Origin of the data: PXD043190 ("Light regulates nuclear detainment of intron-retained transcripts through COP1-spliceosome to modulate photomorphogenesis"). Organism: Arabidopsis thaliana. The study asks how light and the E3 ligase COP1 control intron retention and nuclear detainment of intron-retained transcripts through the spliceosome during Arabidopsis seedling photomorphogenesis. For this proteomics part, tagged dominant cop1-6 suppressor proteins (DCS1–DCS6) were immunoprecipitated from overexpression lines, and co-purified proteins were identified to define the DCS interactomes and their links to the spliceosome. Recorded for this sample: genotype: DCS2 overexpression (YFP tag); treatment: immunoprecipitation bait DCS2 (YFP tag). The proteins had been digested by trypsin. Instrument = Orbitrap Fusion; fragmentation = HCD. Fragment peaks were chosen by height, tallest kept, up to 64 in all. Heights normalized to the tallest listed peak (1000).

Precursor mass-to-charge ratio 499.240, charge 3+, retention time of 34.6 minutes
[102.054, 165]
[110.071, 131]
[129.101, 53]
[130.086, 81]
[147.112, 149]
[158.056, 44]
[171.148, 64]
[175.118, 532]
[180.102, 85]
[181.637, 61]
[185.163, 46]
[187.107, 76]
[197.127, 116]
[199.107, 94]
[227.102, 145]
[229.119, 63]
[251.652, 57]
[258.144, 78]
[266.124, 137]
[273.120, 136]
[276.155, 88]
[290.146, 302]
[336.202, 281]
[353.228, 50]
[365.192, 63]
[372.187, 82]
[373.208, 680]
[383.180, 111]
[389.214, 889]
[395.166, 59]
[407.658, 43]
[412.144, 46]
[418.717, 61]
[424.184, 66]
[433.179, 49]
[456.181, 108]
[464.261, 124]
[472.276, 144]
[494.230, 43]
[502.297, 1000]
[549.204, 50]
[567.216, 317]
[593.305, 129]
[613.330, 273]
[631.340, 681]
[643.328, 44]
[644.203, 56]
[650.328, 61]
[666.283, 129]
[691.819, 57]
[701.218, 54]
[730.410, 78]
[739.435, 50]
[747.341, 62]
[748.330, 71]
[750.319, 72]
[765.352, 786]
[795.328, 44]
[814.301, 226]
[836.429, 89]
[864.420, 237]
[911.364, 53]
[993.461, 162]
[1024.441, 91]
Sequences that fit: {"LM[+15.9949]DHEDGPLVPEK": "99%"}
Elemental formula: C64H102N16O23S; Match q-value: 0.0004; Protein: Probable methyltransferase PMT14 (At4g18030, Q94EJ6); Location: 582-594; Species: Arabidopsis thaliana; Residues whose order the peaks leave open: M2-D6
Fragment annotation:
ion	m/z
imm(E)	102.054
imm(H)	110.071
y1-18	129.101
y1-17	130.086
y1	147.112
y3^2	187.107
b2-64	197.127
y2-18	258.144
y2	276.155
y3	373.208
b7^2	407.658
b8^2	456.181
y4	472.276
y12^2	691.819
y7	739.435
b7	814.301
b8	911.364
b9	1024.441
Looks chimeric with: VVHQEGDVEIVDR, 3+, precursor 498.92. Ions: y1 175.118, y2 290.146, b3 336.202, y3 389.214, b4 464.261, y4 502.297, b5 593.305, y5 631.340, b6 650.328, y6 730.410, b7 765.352, b8 864.420, b9 993.461